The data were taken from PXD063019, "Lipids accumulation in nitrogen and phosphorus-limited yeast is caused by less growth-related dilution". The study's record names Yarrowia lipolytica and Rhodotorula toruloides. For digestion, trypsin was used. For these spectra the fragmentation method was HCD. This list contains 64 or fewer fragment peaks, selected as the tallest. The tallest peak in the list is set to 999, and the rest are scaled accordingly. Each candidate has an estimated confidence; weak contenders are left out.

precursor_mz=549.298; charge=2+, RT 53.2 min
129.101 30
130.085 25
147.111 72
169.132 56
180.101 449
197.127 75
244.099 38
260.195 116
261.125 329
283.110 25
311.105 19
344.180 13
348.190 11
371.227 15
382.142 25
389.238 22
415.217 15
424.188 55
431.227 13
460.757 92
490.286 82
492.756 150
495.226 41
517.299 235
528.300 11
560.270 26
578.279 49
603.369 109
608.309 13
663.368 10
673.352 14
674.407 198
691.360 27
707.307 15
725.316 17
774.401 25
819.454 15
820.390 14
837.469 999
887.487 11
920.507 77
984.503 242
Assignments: 837.469 is y7 | 261.125 is b2 | 984.503 is y8 | 517.299 is precursor-CH4SO^2 | 674.407 is y6 | 492.756 is y8^2 | 260.195 is y2 | 603.369 is y5 | 460.757 is y8-CH4SO^2 | 490.286 is y4 | 920.507 is y8-CH4SO | 197.127 is b2-CH4SO | 147.111 is y1 | 424.188 is b3 | 495.226 is b4 | 129.101 is y1-H2O | 130.085 is y1-NH3 | 774.401 is b7-CH4SO | 283.110 is int(M(ox)Y-CO) | 382.142 is int(M(ox)YA) | 389.238 is y3 | 311.105 is int(M(ox)Y) | 819.454 is y7-H2O | 415.217 is int(ALTE) | 371.227 is y3-H2O | 820.390 is b7-H2O | 431.227 is b4-CH4SO | 344.180 is int(LTE) | 608.309 is b5 | 887.487 is b8-CH4SO | 348.190 is int(YAL)
Likeliest peptide: IM(ox)YALTEIK, confident, 99%
Intensity explained: 82%
Source protein: 40S ribosomal protein s18 (FGENESH: predicted gene_2.380, A0A061AEQ7)
Protein positions: 29-37
Species: Rhodotorula toruloides
Residues the ladder does not order: none